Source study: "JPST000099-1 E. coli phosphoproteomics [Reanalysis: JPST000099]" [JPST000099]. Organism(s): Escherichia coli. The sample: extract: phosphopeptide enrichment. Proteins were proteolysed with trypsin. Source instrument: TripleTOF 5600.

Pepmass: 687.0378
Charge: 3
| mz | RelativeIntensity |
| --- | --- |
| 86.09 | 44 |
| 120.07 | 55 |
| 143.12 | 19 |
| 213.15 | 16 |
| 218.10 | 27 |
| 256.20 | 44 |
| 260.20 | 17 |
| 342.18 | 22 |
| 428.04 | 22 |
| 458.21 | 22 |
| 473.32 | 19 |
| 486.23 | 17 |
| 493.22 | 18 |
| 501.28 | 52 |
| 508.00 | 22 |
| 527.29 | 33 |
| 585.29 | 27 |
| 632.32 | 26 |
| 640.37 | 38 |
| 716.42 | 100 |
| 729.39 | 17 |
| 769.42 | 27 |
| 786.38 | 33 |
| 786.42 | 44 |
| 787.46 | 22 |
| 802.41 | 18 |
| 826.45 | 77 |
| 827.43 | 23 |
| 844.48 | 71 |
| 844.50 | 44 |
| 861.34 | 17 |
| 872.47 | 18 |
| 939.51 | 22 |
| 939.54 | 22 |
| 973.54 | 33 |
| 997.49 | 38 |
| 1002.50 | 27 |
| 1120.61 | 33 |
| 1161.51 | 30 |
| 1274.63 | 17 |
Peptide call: (+57.02)-IINELEGIFEGAGWNVIK (prob. 75%)
Precursor neutral mass: 2058.092 Da
Fragment matches:
  716.42 y6
  826.45 b7
  844.48 y8
  640.37 b5
  527.29 b4
  769.42 b6
  787.46 y7
  143.12 a1
  473.32 y4
  260.20 y2